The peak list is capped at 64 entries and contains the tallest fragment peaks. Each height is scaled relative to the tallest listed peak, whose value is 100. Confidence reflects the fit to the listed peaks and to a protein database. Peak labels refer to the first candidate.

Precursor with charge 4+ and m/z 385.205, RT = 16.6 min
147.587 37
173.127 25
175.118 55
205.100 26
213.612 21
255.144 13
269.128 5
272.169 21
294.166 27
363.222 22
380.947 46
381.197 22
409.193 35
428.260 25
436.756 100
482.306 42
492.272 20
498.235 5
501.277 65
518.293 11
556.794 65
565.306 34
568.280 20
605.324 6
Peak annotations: 175.118 -> y_1, 272.169 -> y_2, 482.306 -> y_4, 363.222 -> y_6^2, 436.756 -> y_7^2, 501.277 -> y_8^2, 565.306 -> y_9^2, 294.166 -> b_2, 147.587 -> b_2^2, 409.193 -> b_3, 205.100 -> b_3^2, 269.128 -> b_4^2, 255.144 -> y_2-NH3, 492.272 -> y_8-H2O^2, 556.794 -> y_9-NH3^2, 381.197 -> a_3, 380.947 -> p-NH3^4
Putative IDs:
#1 RHDQEFSRPLPR (high, 99%)
PTMs: none; Theoretical neutral mass: 1536.7910 Da; Share of listed intensity explained: 85%; Bonds covered: 8 of 11; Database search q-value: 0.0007; Observed mass: 1536.791 Da; Order taken from the database: R1-H2, S7-R8, P9-L10

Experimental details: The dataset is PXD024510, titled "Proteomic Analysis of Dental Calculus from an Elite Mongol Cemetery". Recorded for this sample: organism: Homo sapiens; material: dental calculus (archaeological); extract: SP3 protein extraction, trypsin digest. Protein digestion was performed with trypsin. Mass spectrometer: Q Exactive.